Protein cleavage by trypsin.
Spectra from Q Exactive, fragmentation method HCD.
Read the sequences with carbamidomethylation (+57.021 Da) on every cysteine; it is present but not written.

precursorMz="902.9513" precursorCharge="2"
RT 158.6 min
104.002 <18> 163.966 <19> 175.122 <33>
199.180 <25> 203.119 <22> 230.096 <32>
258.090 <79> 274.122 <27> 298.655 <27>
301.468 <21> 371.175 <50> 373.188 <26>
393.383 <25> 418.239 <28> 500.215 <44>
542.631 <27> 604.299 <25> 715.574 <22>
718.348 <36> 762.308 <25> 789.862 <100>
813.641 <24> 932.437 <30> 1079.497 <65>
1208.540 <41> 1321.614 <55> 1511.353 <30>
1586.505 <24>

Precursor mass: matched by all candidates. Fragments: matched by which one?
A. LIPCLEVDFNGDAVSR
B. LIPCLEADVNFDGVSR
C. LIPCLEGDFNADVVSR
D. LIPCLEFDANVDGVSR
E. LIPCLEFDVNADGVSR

Choice E (LIPCLEFDVNADGVSR).

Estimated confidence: 0.99
Fragment ions: 175.122 (y1) | 418.239 (y4) | 604.299 (y6) | 718.348 (y7) | 932.437 (y9) | 1079.497 (y10) | 1208.540 (y11) | 1321.614 (y12) | 789.862 (y14++) | 199.180 (a2) | 230.096 (int(PC-CO)) | 258.090 (int(PC)) | 274.122 (int(CL)) | 371.175 (int(IPC)) | 500.215 (int(PCLE)) | 762.308 (int(PCLEFD))